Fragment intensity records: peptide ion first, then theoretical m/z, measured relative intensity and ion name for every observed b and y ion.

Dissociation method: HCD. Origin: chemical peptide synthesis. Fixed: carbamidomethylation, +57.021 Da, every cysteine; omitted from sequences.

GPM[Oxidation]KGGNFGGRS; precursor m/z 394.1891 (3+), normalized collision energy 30
155.081 : 50 [b2]
188.601 : 20 [y4^2]
262.135 : 60 [y5^2]
319.172 : 180 [y3]
329.652 : 20 [b7^2]
376.194 : 1000 [y4]
440.225 : 90 [y9^2]
487.233 : 80 [b5]
513.743 : 90 [y10^2]
523.262 : 380 [y5]
544.255 : 100 [b6]
658.298 : 60 [b7]
751.348 : 150 [y8]
879.443 : 30 [y9]

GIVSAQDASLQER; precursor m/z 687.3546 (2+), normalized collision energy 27
171.113 : 410 [b2]
175.119 : 70 [y1]
270.181 : 310 [b3]
304.162 : 120 [y2]
357.213 : 150 [b4]
428.250 : 100 [b5]
432.220 : 180 [y3]
473.733 : 110 [y8^2]
509.252 : 70 [y9^2]
545.304 : 140 [y4]
552.768 : 110 [y10^2]
556.309 : 40 [b6]
602.302 : 310 [y11^2]
632.336 : 360 [y5]
671.336 : 40 [b7]
703.373 : 360 [y6]
742.373 : 30 [b8]
818.400 : 620 [y7]
829.405 : 20 [b9]
942.489 : 10 [b10]
946.459 : 760 [y8]
1017.496 : 450 [y9]
1104.528 : 1000 [y10]
1203.596 : 150 [y11]

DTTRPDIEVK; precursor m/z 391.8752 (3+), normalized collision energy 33
147.113 : 1000 [y1]
217.082 : 130 [b2]
246.181 : 540 [y2]
350.697 : 70 [y6^2]
375.224 : 90 [y3]
428.748 : 110 [y7^2]
474.231 : 40 [b4]
479.272 : 630 [y8^2]
488.308 : 100 [y4]
529.796 : 110 [y9^2]
571.283 : 70 [b5]
603.335 : 40 [y5]
686.310 : 40 [b6]
700.388 : 100 [y6]